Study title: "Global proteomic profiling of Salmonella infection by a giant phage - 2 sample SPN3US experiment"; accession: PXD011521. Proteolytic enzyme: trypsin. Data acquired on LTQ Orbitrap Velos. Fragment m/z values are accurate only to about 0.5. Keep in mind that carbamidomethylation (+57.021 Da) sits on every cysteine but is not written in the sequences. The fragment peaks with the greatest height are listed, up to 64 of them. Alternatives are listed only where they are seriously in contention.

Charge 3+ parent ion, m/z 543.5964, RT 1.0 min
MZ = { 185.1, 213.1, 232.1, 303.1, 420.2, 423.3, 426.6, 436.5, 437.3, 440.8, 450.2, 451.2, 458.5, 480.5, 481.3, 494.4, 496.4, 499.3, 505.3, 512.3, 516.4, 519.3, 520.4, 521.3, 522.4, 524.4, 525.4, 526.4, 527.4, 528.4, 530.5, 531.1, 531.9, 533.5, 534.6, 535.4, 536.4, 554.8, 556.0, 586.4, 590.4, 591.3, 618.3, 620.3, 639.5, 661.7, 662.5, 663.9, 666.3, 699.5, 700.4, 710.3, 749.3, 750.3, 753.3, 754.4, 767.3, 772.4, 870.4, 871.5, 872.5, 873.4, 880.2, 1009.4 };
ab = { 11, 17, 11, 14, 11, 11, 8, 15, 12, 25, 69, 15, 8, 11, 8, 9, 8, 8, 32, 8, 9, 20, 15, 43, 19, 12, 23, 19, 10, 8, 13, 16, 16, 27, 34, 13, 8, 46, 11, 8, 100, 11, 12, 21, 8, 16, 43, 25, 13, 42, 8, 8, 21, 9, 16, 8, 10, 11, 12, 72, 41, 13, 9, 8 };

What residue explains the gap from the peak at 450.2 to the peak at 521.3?
The spacing comes out at 71.1. That corresponds to alanine (A), residue mass 71.0.

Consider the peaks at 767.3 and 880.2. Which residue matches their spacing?
With a residue mass of 113.1, leucine or isoleucine (L/I) matches the gap of 112.9.

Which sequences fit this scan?
HLPSDCGIEVAFAGR
Certainty: 99%

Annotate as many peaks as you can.
232.1	y2
303.1	y3
440.8	b8(2+)
450.2	y4
451.2	y4 M+1
496.4	b9-18(2+)
505.3	b9(2+)
521.3	y5
522.4	y5 M+1
554.8	b10(2+)
590.4	b11(2+)
620.3	y6
663.9	b12(2+)
699.5	b13(2+)
710.3	b6
749.3	y7
750.3	y7 M+1
767.3	b7
880.2	b8
1009.4	b9

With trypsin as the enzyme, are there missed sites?
No missed cleavages.

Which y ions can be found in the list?
y2, y3, y4, y5, y6 and y7.

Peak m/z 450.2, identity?
Peak m/z 450.2 -> y4: the last 4 residues (FAGR), charge 1+.

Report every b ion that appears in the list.
b6, b7, b8, b9, b10, b11, b12 and b13.